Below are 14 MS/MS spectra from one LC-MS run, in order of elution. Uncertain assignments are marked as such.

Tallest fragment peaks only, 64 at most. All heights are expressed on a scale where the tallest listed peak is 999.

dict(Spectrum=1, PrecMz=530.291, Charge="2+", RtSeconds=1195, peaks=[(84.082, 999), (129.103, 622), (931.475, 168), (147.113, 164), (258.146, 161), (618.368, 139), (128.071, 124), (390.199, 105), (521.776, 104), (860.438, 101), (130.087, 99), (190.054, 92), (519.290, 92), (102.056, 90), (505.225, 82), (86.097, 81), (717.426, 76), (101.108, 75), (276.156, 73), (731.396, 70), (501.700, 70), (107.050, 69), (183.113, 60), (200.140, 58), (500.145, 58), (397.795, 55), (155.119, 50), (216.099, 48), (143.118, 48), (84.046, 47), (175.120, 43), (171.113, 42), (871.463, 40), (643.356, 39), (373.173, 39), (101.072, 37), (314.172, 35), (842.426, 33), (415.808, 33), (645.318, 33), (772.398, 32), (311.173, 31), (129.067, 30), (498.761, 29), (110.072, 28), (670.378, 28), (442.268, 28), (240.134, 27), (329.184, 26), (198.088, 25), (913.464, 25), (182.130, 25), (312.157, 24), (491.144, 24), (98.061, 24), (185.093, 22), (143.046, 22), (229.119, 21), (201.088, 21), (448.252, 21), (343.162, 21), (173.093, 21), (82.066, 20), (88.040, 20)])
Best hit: KAELLDNEK, 99%
Modified residues: none
Elemental formula: C45H78N12O17
Calculated monoisotopic mass: 1058.5608 Da
Cleavages seen: 8 of 8
Species: Homo sapiens
Order not shown by the fragments: none
Peak identities:
m/z 147.113: y1
m/z 276.156: y2
m/z 390.199: y3
m/z 505.225: y4
m/z 731.396: y6
m/z 860.438: y7
m/z 931.475: y8
m/z 200.140: b2
m/z 329.184: b3
m/z 442.268: b4
m/z 670.378: b6
m/z 913.464: b8
m/z 129.103: y1-H2O
m/z 130.087: y1-NH3
m/z 258.146: y2-H2O
m/z 373.173: y3-NH3
m/z 842.426: y7-H2O
m/z 182.130: b2-H2O
m/z 183.113: b2-NH3
m/z 311.173: b3-H2O
m/z 312.157: b3-NH3
m/z 101.108: a1
m/z 521.776: p-NH3(2+)
m/z 314.172: AEL internal
m/z 343.162: LDN internal
m/z 84.046: imm(E-H2O)
m/z 84.082: imm(K-NH3)
m/z 86.097: imm(L/I)
m/z 88.040: imm(D)
m/z 102.056: imm(E)

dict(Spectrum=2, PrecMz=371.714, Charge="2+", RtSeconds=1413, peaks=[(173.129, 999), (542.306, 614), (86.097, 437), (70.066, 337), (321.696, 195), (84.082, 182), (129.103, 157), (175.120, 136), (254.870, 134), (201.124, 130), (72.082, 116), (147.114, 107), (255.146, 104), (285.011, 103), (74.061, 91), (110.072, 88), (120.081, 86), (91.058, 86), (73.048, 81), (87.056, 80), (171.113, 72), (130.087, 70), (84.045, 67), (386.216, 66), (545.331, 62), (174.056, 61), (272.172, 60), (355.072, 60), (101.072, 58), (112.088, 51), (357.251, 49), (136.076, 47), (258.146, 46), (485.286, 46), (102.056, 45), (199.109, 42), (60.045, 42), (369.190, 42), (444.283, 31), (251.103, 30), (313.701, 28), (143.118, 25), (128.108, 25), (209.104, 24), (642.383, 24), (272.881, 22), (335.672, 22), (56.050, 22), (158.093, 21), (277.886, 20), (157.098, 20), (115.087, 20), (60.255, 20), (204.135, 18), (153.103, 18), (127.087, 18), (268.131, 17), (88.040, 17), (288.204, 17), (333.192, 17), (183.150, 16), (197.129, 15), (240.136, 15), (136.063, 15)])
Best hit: SLGVNPR, 98%
Modified residues: none
Elemental formula: C31H55N11O10
Calculated monoisotopic mass: 741.4133 Da
Cleavages seen: 5 of 6
Species: Homo sapiens
Order not shown by the fragments: S1-L2
Peak identities:
m/z 175.120: y1
m/z 272.172: y2
m/z 386.216: y3
m/z 485.286: y4
m/z 542.306: y5
m/z 201.124: b2
m/z 258.146: b3
m/z 158.093: y1-NH3
m/z 255.146: y2-NH3
m/z 369.190: y3-NH3
m/z 240.136: b3-H2O
m/z 60.045: a1
m/z 173.129: a2
m/z 129.103: GV-CO internal
m/z 143.118: LG-CO internal
m/z 157.098: GV internal
m/z 171.113: LG internal
m/z 70.066: imm(P)
m/z 72.082: imm(V)
m/z 86.097: imm(L/I)
m/z 87.056: imm(N)
m/z 112.088: imm(R-NH3)

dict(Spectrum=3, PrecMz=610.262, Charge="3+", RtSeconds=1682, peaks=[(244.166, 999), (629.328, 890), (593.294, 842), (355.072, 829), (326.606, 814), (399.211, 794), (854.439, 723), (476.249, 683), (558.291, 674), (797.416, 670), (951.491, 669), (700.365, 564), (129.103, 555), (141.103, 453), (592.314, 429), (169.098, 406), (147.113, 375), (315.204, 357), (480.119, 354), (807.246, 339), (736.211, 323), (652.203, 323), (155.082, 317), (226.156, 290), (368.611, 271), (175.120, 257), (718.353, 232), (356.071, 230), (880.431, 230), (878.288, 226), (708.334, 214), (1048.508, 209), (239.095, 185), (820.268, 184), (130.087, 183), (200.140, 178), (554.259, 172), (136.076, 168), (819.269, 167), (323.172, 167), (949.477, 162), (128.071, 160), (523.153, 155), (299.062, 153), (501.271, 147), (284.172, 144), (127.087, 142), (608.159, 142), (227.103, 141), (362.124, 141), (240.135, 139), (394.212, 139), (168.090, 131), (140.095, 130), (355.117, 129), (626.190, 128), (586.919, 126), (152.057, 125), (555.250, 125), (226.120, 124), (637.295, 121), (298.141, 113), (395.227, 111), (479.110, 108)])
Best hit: APEQEQAAPGPAAGGEAPK + an iron(III) ion in place of three protons (+52.911 Da) (site open), 90%
Species: Homo sapiens
Peak identities:
m/z 147.113: y1
m/z 244.166: y2
m/z 315.204: y3
m/z 501.271: y5
m/z 558.291: y6
m/z 629.328: y7
m/z 700.365: y8
m/z 797.416: y9
m/z 399.211: y9(2+)
m/z 854.439: y10
m/z 951.491: y11
m/z 476.249: y11(2+)
m/z 169.098: b2
m/z 298.141: b3
m/z 608.159: b5
m/z 736.211: b6
m/z 807.246: b7
m/z 878.288: b8
m/z 129.103: y1-H2O
m/z 130.087: y1-NH3
m/z 226.156: y2-H2O
m/z 141.103: a2
m/z 127.087: PG-CO internal
m/z 155.082: PG internal
m/z 226.120: APG internal
m/z 227.103: PE internal
m/z 240.135: AAP internal
m/z 323.172: APGP internal
m/z 394.212: PGPAA internal

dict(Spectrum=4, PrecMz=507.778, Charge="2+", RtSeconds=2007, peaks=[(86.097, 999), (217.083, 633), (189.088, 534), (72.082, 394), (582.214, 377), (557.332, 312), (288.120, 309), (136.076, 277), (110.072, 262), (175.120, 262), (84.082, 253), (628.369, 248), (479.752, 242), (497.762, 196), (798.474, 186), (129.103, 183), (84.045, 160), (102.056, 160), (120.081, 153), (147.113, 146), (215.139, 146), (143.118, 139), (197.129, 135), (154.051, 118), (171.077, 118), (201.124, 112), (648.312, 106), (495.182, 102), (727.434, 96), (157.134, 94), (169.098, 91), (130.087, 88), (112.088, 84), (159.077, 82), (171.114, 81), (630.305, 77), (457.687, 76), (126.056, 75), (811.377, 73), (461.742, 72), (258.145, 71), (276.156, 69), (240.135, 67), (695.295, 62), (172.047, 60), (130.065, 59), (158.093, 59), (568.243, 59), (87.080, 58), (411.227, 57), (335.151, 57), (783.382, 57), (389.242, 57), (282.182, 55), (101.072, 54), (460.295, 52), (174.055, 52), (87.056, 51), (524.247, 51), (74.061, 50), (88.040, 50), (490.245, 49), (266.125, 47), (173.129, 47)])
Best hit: SEAVAPAIEK, 99%
Modified residues: none
Elemental formula: C44H75N11O16
Calculated monoisotopic mass: 1013.5393 Da
Cleavages seen: 7 of 9
Species: Homo sapiens
Order not shown by the fragments: S1-E2, P6-A7
Peak identities:
m/z 147.113: y1
m/z 276.156: y2
m/z 389.242: y3
m/z 557.332: y5
m/z 628.369: y6
m/z 727.434: y7
m/z 798.474: y8
m/z 217.083: b2
m/z 288.120: b3
m/z 129.103: y1-H2O
m/z 130.087: y1-NH3
m/z 258.145: y2-H2O
m/z 189.088: a2
m/z 143.118: AV-CO internal
m/z 169.098: AP internal
m/z 171.114: AV internal
m/z 240.135: APA internal
m/z 282.182: PAI internal
m/z 411.227: PAIE internal
m/z 72.082: imm(V)
m/z 84.045: imm(E-H2O)
m/z 84.082: imm(K-NH3)
m/z 86.097: imm(L/I)
m/z 102.056: imm(E)

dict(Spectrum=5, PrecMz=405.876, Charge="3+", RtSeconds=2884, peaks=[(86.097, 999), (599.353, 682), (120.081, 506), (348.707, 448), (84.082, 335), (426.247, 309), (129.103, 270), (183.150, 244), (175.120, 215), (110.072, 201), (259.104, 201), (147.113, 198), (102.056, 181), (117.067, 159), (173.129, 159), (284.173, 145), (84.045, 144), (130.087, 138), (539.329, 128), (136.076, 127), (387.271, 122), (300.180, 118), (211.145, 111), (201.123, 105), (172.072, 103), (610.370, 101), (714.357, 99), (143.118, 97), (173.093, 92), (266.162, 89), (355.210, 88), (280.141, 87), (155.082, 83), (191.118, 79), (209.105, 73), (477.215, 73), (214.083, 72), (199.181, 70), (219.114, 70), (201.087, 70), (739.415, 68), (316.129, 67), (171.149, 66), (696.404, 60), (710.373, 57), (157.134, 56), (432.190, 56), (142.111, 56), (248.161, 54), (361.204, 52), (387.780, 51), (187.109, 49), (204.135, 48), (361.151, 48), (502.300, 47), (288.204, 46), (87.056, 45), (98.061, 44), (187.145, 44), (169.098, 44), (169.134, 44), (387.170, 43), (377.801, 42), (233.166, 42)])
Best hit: [+57.0215]-SNFAEALAAHK, 70%
Peak identities:
m/z 147.113: y1
m/z 284.173: y2
m/z 355.210: y3
m/z 426.247: y4
m/z 539.329: y5
m/z 610.370: y6
m/z 739.415: y7
m/z 259.104: b2
m/z 477.215: b4
m/z 129.103: y1-H2O
m/z 130.087: y1-NH3
m/z 266.162: y2-H2O
m/z 361.204: y7-H2O(2+)
m/z 117.067: a1
m/z 280.141: AAH internal
m/z 84.045: imm(E-H2O)
m/z 84.082: imm(K-NH3)
m/z 86.097: imm(L/I)
m/z 87.056: imm(N)
m/z 102.056: imm(E)
m/z 110.072: imm(H)
m/z 120.081: imm(F)

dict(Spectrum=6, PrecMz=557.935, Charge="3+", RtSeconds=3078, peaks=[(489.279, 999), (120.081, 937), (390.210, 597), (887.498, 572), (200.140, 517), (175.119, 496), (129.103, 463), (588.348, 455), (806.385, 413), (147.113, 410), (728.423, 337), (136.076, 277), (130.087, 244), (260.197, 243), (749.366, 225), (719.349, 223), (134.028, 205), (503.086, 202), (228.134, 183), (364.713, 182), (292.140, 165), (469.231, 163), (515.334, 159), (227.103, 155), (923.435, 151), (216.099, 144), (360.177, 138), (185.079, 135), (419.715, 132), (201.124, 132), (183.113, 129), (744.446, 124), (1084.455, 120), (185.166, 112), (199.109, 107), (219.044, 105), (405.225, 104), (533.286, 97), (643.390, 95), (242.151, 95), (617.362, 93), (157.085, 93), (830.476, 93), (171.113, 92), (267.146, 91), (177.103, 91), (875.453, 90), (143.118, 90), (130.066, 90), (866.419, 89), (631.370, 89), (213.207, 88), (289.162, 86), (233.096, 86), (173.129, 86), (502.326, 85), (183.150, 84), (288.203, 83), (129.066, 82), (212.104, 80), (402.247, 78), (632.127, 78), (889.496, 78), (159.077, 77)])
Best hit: not identified

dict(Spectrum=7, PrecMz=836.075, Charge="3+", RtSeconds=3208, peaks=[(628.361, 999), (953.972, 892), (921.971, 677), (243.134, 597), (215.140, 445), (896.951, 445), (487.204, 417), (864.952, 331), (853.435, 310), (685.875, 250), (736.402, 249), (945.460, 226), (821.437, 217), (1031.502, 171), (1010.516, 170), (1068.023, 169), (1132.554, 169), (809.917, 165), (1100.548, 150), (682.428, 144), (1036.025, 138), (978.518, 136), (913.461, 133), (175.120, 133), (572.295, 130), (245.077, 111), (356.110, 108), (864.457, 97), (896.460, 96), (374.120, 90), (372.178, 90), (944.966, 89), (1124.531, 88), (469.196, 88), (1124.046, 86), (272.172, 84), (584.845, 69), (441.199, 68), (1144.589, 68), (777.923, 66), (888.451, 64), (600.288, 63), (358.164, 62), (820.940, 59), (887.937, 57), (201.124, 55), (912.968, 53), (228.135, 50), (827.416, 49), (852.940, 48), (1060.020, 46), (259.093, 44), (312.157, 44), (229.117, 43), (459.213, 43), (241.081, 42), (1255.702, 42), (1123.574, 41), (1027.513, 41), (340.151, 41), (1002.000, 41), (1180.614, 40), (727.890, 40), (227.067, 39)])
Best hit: LEEDINSSM[+15.9949]TN[+0.9840]STAASRPPVTLR, 99%
Modified residues: oxidation on M9 and deamidation on N11
Elemental formula: C102H172N30O41S
Calculated monoisotopic mass: 2505.2017 Da
Cleavages seen: 13 of 22
Species: Homo sapiens
Order not shown by the fragments: L1-E2, T13-R17, P18-L22
Peak identities:
m/z 175.120: y1
m/z 682.428: y6
m/z 584.845: y11(2+)
m/z 628.361: y12(2+)
m/z 685.875: y13(2+)
m/z 736.402: y14(2+)
m/z 809.917: y15(2+)
m/z 853.435: y16(2+)
m/z 896.951: y17(2+)
m/z 953.972: y18(2+)
m/z 1010.516: y19(2+)
m/z 1068.023: y20(2+)
m/z 1132.554: y21(2+)
m/z 243.134: b2
m/z 372.178: b3
m/z 487.204: b4
m/z 600.288: b5
m/z 727.890: y14-NH3(2+)
m/z 777.923: y15-CH4SO(2+)
m/z 821.437: y16-CH4SO(2+)
m/z 864.952: y17-CH4SO(2+)
m/z 887.937: y17-H2O(2+)
m/z 921.971: y18-CH4SO(2+)
m/z 944.966: y18-H2O(2+)
m/z 945.460: y18-NH3(2+)
m/z 978.518: y19-CH4SO(2+)
m/z 1002.000: y19-NH3(2+)
m/z 1036.025: y20-CH4SO(2+)
m/z 1100.548: y21-CH4SO(2+)
m/z 1124.046: y21-NH3(2+)
m/z 469.196: b4-H2O
m/z 215.140: a2
m/z 459.213: a4
m/z 572.295: a5
m/z 201.124: VT internal
m/z 227.067: ED-H2O internal
m/z 228.135: IN internal
m/z 229.117: DI internal
m/z 241.081: EE-H2O internal
m/z 245.077: ED internal
m/z 259.093: EE internal
m/z 340.151: EDI-H2O internal
m/z 356.110: EED-H2O internal
m/z 358.164: EDI internal
m/z 374.120: EED internal

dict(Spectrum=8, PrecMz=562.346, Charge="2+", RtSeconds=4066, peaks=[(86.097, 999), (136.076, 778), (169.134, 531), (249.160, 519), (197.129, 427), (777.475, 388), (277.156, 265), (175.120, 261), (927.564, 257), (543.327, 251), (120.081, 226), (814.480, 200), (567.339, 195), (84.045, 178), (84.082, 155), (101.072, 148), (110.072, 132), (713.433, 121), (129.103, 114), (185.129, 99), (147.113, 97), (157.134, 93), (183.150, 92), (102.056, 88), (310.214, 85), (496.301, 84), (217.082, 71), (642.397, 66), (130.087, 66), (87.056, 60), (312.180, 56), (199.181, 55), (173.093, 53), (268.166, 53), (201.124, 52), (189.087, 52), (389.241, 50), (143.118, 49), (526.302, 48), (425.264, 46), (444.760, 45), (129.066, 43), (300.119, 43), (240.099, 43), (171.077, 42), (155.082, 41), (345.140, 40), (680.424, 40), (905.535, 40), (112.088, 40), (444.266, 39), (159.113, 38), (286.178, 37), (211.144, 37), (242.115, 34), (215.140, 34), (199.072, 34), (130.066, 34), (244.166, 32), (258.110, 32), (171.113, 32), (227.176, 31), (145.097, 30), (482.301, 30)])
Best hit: PVLTAVPGITR, 99%
Modified residues: none
Elemental formula: C51H90N14O14
Calculated monoisotopic mass: 1122.6761 Da
Cleavages seen: 6 of 10
Species: Homo sapiens
Order not shown by the fragments: P1-V2, P7-T10
Peak identities:
m/z 175.120: y1
m/z 543.327: y5
m/z 642.397: y6
m/z 713.433: y7
m/z 814.480: y8
m/z 927.564: y9
m/z 197.129: b2
m/z 310.214: b3
m/z 482.301: b5
m/z 526.302: y5-NH3
m/z 169.134: a2
m/z 268.166: AVP internal
m/z 286.178: LTA internal
m/z 86.097: imm(L/I)
m/z 112.088: imm(R-NH3)

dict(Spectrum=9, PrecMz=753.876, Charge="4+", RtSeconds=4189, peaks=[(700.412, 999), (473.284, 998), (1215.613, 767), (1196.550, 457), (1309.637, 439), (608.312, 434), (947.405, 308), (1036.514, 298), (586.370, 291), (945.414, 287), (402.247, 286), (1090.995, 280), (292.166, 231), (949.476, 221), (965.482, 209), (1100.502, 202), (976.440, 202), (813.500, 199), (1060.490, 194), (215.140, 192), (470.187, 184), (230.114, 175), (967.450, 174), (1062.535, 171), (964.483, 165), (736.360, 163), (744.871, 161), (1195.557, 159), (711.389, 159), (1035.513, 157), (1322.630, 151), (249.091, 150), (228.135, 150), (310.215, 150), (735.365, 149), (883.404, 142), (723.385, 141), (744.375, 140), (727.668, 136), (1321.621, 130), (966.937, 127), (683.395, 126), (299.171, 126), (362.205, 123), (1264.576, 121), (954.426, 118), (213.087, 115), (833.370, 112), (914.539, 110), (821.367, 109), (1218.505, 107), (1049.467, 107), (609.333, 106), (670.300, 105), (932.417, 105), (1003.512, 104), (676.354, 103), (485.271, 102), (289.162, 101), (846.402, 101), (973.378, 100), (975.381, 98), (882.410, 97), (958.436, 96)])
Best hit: YKPDEQPSLM[+15.9949]PHHDASTFTINIALNR picked at isotope +1, 85%
Modified residues: oxidation on M10
Elemental formula: C132H203N37O42S
Calculated monoisotopic mass: 3010.4607 Da
Cleavages seen: 8 of 25
Species: Homo sapiens
Order not shown by the fragments: Y1-K2, P3-F18, N25-R26
Peak identities:
m/z 289.162: y2
m/z 402.247: y3
m/z 473.284: y4
m/z 586.370: y5
m/z 700.412: y6
m/z 813.500: y7
m/z 914.539: y8
m/z 292.166: b2
m/z 1049.467: b18(2+)
m/z 683.395: y6-NH3
m/z 966.937: b17-H2O(2+)
m/z 1090.995: b19-H2O(2+)
m/z 299.171: NIA internal
m/z 362.205: FTI internal
m/z 470.187: PDEQ internal

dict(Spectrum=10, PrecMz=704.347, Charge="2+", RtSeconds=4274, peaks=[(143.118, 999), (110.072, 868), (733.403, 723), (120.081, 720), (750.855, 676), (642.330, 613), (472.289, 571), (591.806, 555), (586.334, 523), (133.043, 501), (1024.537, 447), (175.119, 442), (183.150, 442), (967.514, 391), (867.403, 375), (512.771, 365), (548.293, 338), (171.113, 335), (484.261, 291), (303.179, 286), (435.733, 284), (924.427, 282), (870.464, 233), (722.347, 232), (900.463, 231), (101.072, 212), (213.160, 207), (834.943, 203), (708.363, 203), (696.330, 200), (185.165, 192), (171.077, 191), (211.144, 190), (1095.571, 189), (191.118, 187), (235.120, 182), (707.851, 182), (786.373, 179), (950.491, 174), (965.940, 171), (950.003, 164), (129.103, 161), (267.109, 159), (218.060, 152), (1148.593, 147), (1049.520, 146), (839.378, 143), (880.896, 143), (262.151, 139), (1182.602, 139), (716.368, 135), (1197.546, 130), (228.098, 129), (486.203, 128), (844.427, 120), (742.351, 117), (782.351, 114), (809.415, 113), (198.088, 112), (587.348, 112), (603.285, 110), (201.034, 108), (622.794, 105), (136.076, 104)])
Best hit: PLC[+57.0215]DLLTVM[+15.9949]DSK, 55%
Peak identities:
m/z 696.330: y6
m/z 809.415: y7
m/z 1197.546: y10
m/z 211.144: b2
m/z 486.203: b4
m/z 129.103: y1-H2O
m/z 183.150: a2
m/z 133.043: imm(C(cam))

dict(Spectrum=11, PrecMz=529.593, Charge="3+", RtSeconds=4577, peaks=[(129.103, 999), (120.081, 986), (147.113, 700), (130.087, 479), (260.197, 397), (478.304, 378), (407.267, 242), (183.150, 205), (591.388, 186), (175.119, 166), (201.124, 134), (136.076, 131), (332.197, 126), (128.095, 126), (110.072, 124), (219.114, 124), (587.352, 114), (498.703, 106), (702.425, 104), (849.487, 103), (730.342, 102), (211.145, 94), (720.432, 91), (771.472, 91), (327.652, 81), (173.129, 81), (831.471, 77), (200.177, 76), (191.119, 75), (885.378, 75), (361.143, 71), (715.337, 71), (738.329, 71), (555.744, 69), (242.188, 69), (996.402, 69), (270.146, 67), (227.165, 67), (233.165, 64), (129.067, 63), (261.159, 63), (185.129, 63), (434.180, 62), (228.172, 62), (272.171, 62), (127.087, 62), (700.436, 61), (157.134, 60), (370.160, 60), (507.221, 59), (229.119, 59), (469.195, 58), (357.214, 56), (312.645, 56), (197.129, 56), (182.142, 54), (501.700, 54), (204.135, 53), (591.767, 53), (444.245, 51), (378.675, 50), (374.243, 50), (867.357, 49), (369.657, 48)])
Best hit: unassigned

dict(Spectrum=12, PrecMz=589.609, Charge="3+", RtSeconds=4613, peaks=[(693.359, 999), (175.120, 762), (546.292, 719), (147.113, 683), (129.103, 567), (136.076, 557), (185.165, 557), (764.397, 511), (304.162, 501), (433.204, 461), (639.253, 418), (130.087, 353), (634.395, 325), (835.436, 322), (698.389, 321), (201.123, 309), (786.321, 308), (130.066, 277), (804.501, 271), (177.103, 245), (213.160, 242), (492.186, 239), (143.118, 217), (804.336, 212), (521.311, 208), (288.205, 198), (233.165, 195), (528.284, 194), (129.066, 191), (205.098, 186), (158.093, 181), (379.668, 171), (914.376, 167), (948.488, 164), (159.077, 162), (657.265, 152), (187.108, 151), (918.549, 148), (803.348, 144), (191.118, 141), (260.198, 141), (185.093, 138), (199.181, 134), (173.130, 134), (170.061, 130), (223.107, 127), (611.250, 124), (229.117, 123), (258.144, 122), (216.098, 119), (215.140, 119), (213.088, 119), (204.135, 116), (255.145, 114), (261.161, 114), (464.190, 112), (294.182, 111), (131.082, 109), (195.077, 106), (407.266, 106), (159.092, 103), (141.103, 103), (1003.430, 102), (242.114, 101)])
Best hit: Q[+0.9840]QDHFFQAAFLEER, 65% / QQ[+0.9840]DHFFQAAFLEER, 30%
The doubt is over which residue is modified.
Species: Homo sapiens
Peak identities for the first candidate:
m/z 175.120: y1
m/z 304.162: y2
m/z 433.204: y3
m/z 546.292: y4
m/z 693.359: y5
m/z 764.397: y6
m/z 835.436: y7
m/z 657.265: b5
m/z 804.336: b6
m/z 1003.430: b8
m/z 158.093: y1-NH3
m/z 528.284: y4-H2O
m/z 492.186: b4-H2O
m/z 639.253: b5-H2O
m/z 786.321: b6-H2O
m/z 914.376: b7-H2O

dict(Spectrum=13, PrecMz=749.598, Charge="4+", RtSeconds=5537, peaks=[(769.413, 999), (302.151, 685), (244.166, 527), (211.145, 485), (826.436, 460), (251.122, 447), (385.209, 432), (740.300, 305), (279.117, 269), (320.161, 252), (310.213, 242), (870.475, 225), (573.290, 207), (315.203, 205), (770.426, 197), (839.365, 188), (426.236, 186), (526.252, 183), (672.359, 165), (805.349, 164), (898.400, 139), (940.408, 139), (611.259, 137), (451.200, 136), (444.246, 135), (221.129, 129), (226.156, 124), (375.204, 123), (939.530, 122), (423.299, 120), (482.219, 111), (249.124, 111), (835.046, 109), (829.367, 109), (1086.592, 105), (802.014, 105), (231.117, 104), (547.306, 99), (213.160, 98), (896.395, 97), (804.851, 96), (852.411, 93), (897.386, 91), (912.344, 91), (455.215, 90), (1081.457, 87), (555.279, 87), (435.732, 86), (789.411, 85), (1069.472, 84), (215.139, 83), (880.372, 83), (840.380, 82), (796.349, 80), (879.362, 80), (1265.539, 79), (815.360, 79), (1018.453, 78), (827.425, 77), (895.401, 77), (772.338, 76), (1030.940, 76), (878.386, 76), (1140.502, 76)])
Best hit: TDYM[+15.9949]VGSYGPRAEEYEFLTPVEEAPK picked at isotope +1, 90%
Modified residues: oxidation on M4
Elemental formula: C134H196N30O46S
Calculated monoisotopic mass: 2993.3641 Da
Cleavages seen: 7 of 25
Species: Homo sapiens
Order not shown by the fragments: T1-L18, P25-K26
Peak identities:
m/z 244.166: y2
m/z 315.203: y3
m/z 444.246: y4
m/z 573.290: y5
m/z 672.359: y6
m/z 769.413: y7
m/z 385.209: y7(2+)
m/z 435.732: y8(2+)
m/z 226.156: y2-H2O
m/z 426.236: y4-H2O
m/z 555.279: y5-H2O
m/z 455.215: PVEE internal
m/z 526.252: PVEEA internal

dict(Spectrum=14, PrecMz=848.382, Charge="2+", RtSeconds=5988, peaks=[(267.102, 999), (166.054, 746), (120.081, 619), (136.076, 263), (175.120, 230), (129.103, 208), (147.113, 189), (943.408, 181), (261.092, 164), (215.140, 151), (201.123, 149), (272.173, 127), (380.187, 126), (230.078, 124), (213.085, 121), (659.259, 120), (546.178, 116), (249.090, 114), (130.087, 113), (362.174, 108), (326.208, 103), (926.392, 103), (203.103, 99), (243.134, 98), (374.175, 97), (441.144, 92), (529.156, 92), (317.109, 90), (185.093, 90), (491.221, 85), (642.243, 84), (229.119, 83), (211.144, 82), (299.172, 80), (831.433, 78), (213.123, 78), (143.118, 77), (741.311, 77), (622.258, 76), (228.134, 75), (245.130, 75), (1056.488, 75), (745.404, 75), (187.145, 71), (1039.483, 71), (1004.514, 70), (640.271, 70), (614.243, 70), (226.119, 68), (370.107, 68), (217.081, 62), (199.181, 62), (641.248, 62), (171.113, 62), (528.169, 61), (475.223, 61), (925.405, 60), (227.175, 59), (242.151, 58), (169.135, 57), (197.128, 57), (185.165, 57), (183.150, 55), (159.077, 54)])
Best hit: NN[+0.9840]SNDIVNAIMELTM[+15.9949], 80% / N[+0.9840]NSNDIVNAIMELTM[+15.9949], 20%
The doubt is over which residue is modified.
Species: Homo sapiens
Peak identities for the first candidate:
m/z 166.054: y1
m/z 267.102: y2
m/z 380.187: y3
m/z 640.271: y5
m/z 230.078: b2
m/z 317.109: b3
m/z 546.178: b5
m/z 659.259: b6
m/z 943.408: b9
m/z 1056.488: b10
m/z 203.103: y2-CH4SO
m/z 249.090: y2-H2O
m/z 362.174: y3-H2O
m/z 491.221: y4-H2O
m/z 622.258: y5-H2O
m/z 528.169: b5-H2O
m/z 529.156: b5-NH3
m/z 641.248: b6-H2O
m/z 642.243: b6-NH3
m/z 741.311: b7-NH3
m/z 925.405: b9-H2O
m/z 926.392: b9-NH3
m/z 1039.483: b10-NH3
m/z 187.145: LT-CO internal
m/z 197.128: LT-H2O internal
m/z 201.123: DI-CO internal
m/z 215.140: LT internal
m/z 229.119: DI internal
m/z 243.134: EL internal
m/z 245.130: IM internal
m/z 261.092: ME internal
m/z 299.172: NAI internal
m/z 374.175: IME internal
m/z 475.223: MELT internal

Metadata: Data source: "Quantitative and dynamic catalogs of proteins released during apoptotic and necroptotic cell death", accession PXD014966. The specimen is from Homo sapiens. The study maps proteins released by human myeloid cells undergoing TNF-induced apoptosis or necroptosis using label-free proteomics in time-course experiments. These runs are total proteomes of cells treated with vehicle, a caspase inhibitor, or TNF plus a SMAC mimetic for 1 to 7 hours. Experimental condition: time: 7 h; method: label-free. Proteolysis was carried out with trypsin. Fragmentation | HCD.